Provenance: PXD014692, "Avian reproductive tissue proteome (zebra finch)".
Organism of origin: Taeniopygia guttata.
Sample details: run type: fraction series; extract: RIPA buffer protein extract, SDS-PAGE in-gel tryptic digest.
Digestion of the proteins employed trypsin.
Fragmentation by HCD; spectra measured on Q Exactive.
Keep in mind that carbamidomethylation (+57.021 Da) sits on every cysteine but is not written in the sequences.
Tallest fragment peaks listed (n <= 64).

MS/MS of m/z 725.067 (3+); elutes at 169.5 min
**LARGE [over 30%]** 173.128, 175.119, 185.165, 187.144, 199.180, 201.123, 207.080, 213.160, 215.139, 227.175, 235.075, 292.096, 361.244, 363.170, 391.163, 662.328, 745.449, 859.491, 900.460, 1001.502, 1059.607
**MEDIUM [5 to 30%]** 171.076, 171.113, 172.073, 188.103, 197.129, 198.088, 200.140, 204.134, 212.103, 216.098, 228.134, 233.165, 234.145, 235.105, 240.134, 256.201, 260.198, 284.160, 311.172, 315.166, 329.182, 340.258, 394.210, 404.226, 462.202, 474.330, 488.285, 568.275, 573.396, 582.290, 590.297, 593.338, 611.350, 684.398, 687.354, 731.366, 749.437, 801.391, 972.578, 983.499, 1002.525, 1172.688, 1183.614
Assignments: 260.198: y2 +IK; 361.244: y3 +T; 474.330: y4 +I; 573.396: y5 +V; 745.449: y7 +GD; 859.491: y8 +N; 972.578: y9 +I; 1059.607: y10 +S; 1172.688: y11 +I; 235.075: b2 +M(diox)A; 292.096: b3 +G; 391.163: b4 +V; 462.202: b5 +A; 590.297: b6 +K; 687.354: b7 +P; 801.391: b8 +N; 900.460: b9 +V; 1001.502: b10 +T; 983.499: b10-H2O; 1183.614: b12-H2O; 207.080: a2; 363.170: a4; 171.113: int(VA); 172.073: int(NG); 173.128: int(VT-CO); 185.165: int(VI-CO); 187.144: int(TI-CO); 197.129: int(TI-H2O); 200.140: int(AK); 201.123: int(VT); 212.103: int(PN); 213.160: int(VI); 215.139: int(TI); 228.134: int(IN); 311.172: int(PNV); 315.166: int(NVT)
First choice: M(diox)AGVAKPNVTISINGDVITIK
Estimated probability: 0.90
Modifications: dioxidation on M1
Elemental formula: C94H165N25O31S
Monoisotopic mass: 2172.1824 Da
Intensity explained: 66%
Bond coverage: 17 of 20
Precursor neutral mass: 2172.179 Da